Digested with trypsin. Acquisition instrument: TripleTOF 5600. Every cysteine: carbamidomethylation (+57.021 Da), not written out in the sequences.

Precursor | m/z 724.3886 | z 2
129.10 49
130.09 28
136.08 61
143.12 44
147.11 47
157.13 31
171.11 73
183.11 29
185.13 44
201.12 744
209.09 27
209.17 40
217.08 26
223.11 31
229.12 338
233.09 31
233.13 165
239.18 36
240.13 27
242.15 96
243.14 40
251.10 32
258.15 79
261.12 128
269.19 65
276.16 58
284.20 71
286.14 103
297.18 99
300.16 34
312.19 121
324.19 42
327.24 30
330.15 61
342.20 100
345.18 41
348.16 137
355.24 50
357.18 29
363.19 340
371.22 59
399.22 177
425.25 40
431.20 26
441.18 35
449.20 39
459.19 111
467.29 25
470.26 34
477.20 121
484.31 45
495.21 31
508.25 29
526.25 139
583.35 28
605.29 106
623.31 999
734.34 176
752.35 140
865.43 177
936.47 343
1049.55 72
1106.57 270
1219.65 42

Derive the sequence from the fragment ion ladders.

Precursor m/z 724.3886 at 2+ works out to 1446.763 Da neutral mass.

y series, C-terminal end first, starting from the mass of water plus a proton (19.018):
y1 147.11: +128.09 = K
y2 276.16: +129.05 = E
y3 363.19: +87.03 = S
y4 526.25: +163.06 = Y
y5 623.31: +97.06 = P
y6 752.35: +129.04 = E
y7 865.43: +113.08 = L/I
y8 936.47: +71.04 = A
y9 1049.55: +113.08 = L/I
y10 1106.57: +57.02 = G
y11 1219.65: +113.08 = L/I
The whole peptide (MH+) lies 228.12 above the last y ion, matching possibly D + L/I, or E + V

b ladder, starting at 1.007 for a proton, read from the N-terminus:
b2 229.12: +228.11 = possibly D + L/I, or E + V, or M + P
b3 342.20: +113.08 = L/I
b4 399.22: +57.02 = G
b6 583.35: +184.13 = possibly A + L/I

Putting the steps together: <228.11>LGLALEPYSEK. This is not a full sequence. L is written for L/I.

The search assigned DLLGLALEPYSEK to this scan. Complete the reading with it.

Gap 228.11 -> DL (228.111)
The whole peptide comes to 1446.761 Da, against 1446.763 measured.

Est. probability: 99%
Labelled peaks: y1-H2O (129.10); y1-NH3 (130.09); Imm-Y (136.08); LG-CO internal (143.12); y1 (147.11); LA-CO internal (157.13); LG internal (171.11); LA internal (185.13); a2 (201.12); SE internal (217.08); YS-CO internal (223.11); b2 (229.12); YS-H2O internal (233.09); PY-CO internal (233.13); GLA internal (242.15); LE internal (243.14); YS internal (251.10); y2-H2O (258.15); PY internal (261.12); y2 (276.16); LLG internal (284.20); b3-H2O (324.19); PYS-H2O internal (330.15); b3 (342.20); y3-H2O (345.18); PYS internal (348.16); LGLA internal (355.24); y3 (363.19); b4 (399.22); EPYS internal (477.20); y4-H2O (508.25); y4 (526.25); b6 (583.35); y5-H2O (605.29); y5 (623.31); y6-H2O (734.34); y6 (752.35); y7 (865.43); y8 (936.47); y9 (1049.55); y10 (1106.57); y11 (1219.65)